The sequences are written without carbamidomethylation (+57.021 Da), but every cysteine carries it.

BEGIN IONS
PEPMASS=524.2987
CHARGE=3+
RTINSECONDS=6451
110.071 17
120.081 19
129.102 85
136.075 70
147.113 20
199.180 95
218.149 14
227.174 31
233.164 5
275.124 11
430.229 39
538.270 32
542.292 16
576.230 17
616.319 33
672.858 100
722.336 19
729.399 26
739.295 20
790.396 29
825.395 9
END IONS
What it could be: {"ILIGVHIEKEYEK": "very high"}
Modifications: none
Elemental formula: C73H119N17O21
Theoretical neutral mass: 1569.8766 Da
Matched intensity: 73%
Cleavages seen: 6 of 12
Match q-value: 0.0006
From protein: Paraquat-inducible protein B (PP_0599, Q88Q96)
Residues: 437-449
Measured neutral mass: 1569.874 Da
Peak identities: 147.11 y1 | 825.40 y6 | 538.27 y8++ | 616.32 y10++ | 672.86 y11++ | 729.40 y12++ | 227.17 b2 | 129.10 y1-H2O | 199.18 a2 | 110.07 imm. H | 136.08 imm. Y

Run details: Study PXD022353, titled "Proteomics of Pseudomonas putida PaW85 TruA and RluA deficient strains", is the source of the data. Sample origin: Pseudomonas putida KT2440. Sample details: strain: PaW85 (KT2440 isogenic); material: whole cells; genotype: rluA deletion; medium: M9 glucose + casamino acids; time: mid-log phase. Digestion: trypsin. Which instrument? LTQ Orbitrap XL.